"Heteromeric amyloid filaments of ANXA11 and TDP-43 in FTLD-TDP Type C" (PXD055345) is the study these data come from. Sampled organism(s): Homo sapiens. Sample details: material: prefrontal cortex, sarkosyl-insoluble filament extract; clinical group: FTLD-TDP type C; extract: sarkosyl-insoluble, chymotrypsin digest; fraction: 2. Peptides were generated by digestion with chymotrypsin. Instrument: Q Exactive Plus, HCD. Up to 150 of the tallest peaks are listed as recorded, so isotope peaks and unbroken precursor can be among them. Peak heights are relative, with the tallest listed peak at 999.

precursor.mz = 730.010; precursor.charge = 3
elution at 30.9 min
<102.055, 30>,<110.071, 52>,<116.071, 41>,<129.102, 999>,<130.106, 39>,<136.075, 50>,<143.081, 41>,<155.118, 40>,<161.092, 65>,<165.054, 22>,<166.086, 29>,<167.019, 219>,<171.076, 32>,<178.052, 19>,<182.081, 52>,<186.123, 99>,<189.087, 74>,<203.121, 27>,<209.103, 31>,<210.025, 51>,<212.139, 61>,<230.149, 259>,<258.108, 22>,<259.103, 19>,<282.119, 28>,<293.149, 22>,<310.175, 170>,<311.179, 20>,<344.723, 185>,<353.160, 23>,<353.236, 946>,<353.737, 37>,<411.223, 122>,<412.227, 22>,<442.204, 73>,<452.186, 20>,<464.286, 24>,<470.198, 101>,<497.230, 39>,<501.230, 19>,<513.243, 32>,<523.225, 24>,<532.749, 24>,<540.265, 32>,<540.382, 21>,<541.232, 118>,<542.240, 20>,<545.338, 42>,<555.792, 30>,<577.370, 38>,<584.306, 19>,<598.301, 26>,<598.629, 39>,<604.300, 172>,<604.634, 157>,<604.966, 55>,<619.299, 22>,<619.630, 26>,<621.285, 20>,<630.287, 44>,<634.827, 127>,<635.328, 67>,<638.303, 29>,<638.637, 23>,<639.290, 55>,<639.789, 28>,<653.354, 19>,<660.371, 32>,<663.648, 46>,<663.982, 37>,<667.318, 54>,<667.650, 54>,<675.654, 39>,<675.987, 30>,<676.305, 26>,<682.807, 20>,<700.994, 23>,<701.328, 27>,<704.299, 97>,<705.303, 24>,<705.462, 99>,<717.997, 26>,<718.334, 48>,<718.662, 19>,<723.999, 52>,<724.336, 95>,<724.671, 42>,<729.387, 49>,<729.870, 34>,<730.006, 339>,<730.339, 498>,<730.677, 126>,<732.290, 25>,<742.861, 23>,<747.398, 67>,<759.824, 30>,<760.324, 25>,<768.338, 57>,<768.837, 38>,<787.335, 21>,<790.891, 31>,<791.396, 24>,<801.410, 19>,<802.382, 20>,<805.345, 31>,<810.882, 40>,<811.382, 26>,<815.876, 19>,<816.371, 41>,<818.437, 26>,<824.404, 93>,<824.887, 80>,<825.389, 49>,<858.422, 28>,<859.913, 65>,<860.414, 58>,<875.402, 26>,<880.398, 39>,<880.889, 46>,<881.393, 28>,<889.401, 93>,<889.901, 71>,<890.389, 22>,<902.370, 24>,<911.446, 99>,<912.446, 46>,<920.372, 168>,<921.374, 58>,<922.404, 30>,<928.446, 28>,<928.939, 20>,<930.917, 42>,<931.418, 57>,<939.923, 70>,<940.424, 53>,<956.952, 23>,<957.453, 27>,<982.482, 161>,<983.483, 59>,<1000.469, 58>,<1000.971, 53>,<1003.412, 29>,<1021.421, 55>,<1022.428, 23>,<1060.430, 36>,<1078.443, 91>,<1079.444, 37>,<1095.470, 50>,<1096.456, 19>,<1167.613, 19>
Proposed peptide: STSGHAYTDTGKASGNLETKY (confidence 0.99)
Monoisotopic mass: 2187.0080 Da
Matched intensity: 56%
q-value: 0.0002
From protein: Non-selective voltage-gated ion channel VDAC3 (VDAC3, Q9Y277)
Organism: Homo sapiens
Observed mass: 2187.008 Da
Order taken from the database: G15-N16
Fragment ions:
182.08: y1
310.18: y2
411.22: y3
540.27: y4
653.35: y5
911.45: y8
982.48: y9
555.79: y10(2+)
584.31: y11(2+)
634.83: y12(2+)
742.86: y14(2+)
859.91: y16(2+)
928.45: y17(2+)
956.95: y18(2+)
638.30: y18(3+)
1000.47: y19(2+)
667.32: y19(3+)
700.99: y20(3+)
189.09: b2
470.20: b5
541.23: b6
704.30: b7
805.35: b8
920.37: b9
1021.42: b10
1078.44: b11
639.29: b13(2+)
682.81: b14(2+)
768.34: b16(2+)
824.89: b17(2+)
889.40: b18(2+)
939.92: b19(2+)
293.15: y2-17
171.08: b2-18
258.11: b3-18
452.19: b5-18
523.23: b6-18
787.34: b8-18
902.37: b9-18
1003.41: b10-18
1060.43: b11-18
630.29: b13-18(2+)
759.82: b16-17(2+)
815.88: b17-18(2+)
816.37: b17-17(2+)
880.40: b18-18(2+)
880.89: b18-17(2+)
930.92: b19-18(2+)
931.42: b19-17(2+)
161.09: a2
442.20: a5
513.24: a6
676.31: a7
724.00: parent-18(3+)
724.34: parent-17(3+)
730.01: parent(3+)
186.12: internal GK
209.10: internal HA
212.14: internal TK-18
230.15: internal TK
259.10: internal SGN
282.12: internal SGH
102.06: immonium E
110.07: immonium H
136.08: immonium Y
311.18: y2 M+1
412.23: y3 M+1
542.24: b6 M+1
635.33: y12(2+) M+1
638.64: y18(3+) M+1
639.79: b13(2+) M+1
667.65: y19(3+) M+1
701.33: y20(3+) M+1
705.30: b7 M+1
724.67: parent-17(3+) M+1
730.34: parent(3+) M+1
730.68: parent(3+) M+2
760.32: b16-17(2+) M+1
768.84: b16(2+) M+1
825.39: b17(2+) M+1
860.41: y16(2+) M+1
881.39: b18-17(2+) M+1
889.90: b18(2+) M+1
912.45: y8 M+1
921.37: b9 M+1
940.42: b19(2+) M+1
957.45: y18(2+) M+1
983.48: y9 M+1
1000.97: y19(2+) M+1
1022.43: b10 M+1
1079.44: b11 M+1